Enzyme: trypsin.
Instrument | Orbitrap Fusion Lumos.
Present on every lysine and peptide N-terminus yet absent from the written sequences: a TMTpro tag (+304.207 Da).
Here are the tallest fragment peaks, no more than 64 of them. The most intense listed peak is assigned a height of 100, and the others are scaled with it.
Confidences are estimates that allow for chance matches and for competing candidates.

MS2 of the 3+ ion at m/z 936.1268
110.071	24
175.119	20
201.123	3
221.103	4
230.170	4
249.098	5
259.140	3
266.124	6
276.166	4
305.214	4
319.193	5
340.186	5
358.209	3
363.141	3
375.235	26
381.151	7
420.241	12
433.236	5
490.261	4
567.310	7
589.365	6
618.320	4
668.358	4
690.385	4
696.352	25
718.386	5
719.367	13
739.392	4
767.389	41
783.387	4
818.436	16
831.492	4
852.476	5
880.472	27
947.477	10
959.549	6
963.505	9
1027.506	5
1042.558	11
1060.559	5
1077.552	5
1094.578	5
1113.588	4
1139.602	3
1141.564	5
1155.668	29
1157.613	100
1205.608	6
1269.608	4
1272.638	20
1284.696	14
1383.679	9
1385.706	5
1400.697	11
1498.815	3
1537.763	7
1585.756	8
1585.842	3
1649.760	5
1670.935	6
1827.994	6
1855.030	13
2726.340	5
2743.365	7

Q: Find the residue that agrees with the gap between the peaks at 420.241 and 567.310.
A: The gap equals 147.069 and corresponds to phenylalanine (F), which has a residue mass of 147.068.

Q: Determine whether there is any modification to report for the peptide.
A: Affirmative: oxidation on M6.

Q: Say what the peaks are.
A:
175.119  y(1) +R
276.166  y(2) +T
375.235  y(3) +V
490.261  y(4) +D
618.320  y(5) +Q
719.367  y(6) +T
818.436  y(7) +V
947.477  y(8) +E
1060.559  y(9) +L
1157.613  y(10) +P
1272.638  y(11) +D
1400.697  y(12) +Q
1537.763  y(13) +H
420.241  b(1) +D
567.310  b(2) +F
696.352  b(3) +E
767.389  b(4) +A
880.472  b(5) +L
1027.506  b(6) +M(+15.99)
1269.608  b(8) +NQ
1649.760  b(11) +HQD
259.140  y(2)-NH3
358.209  y(3)-NH3
1042.558  y(9)-H2O
1139.602  y(10)-H2O
1383.679  y(12)-NH3
963.505  b(6)-CH4SO
1077.552  b(7)-CH4SO
1205.608  b(8)-CH4SO
1585.756  b(11)-CH4SO
668.358  a(3)
739.392  a(4)
852.476  a(5)
201.123  int(VT)
266.124  int(QH)
340.186  int(PLE)
381.151  int(HQD)
110.071  immonium H
305.214  intact tag

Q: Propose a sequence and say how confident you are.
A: {"DFEALM(+15.99)NQHQDPLEVTQDVTR": "almost certain, 99%"}

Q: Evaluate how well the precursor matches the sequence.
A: The m/z calculates to 936.1261, so the error is +0.8 ppm.

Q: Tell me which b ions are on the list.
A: b1, b2, b3, b4, b5, b6, b8 and b11.

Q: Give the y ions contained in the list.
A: y1, y2, y3, y4, y5, y6, y7, y8, y9, y10, y11, y12 and y13.

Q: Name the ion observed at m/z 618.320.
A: m/z 618.320 corresponds to y(5), i.e. the last 5 residues (QDVTR), charge 1+.